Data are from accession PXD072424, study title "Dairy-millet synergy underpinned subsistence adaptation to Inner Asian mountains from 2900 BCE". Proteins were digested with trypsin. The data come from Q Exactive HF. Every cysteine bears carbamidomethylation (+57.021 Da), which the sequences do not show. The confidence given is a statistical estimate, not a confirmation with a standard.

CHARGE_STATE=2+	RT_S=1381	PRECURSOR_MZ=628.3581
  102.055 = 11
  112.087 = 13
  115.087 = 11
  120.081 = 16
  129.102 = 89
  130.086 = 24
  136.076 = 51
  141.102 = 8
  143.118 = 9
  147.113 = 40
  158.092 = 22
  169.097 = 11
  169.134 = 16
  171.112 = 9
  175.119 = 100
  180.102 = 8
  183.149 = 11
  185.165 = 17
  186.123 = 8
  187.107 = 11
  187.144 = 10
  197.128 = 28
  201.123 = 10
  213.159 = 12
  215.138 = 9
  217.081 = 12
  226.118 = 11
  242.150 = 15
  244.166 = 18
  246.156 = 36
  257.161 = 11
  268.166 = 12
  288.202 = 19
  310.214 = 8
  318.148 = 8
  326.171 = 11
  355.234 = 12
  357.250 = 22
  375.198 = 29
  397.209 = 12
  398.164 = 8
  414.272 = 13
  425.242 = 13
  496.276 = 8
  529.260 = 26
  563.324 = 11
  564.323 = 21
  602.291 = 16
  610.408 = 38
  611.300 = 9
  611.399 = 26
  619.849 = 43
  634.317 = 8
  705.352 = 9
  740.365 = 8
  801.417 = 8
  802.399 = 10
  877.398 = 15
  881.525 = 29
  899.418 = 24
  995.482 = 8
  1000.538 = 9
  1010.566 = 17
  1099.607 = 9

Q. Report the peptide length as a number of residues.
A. Residues: 11.

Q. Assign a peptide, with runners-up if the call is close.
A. {"RVVVLAQDEAR": 0.99}

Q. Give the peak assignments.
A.
immonium E 102.055
immonium R-NH3 112.087
y1-NH3 158.092
y1 175.119
y2 246.156
y3 375.198
parent-NH3^2 619.849
y7 802.399
b8 881.525
y9 1000.538
b9 1010.566
y10 1099.607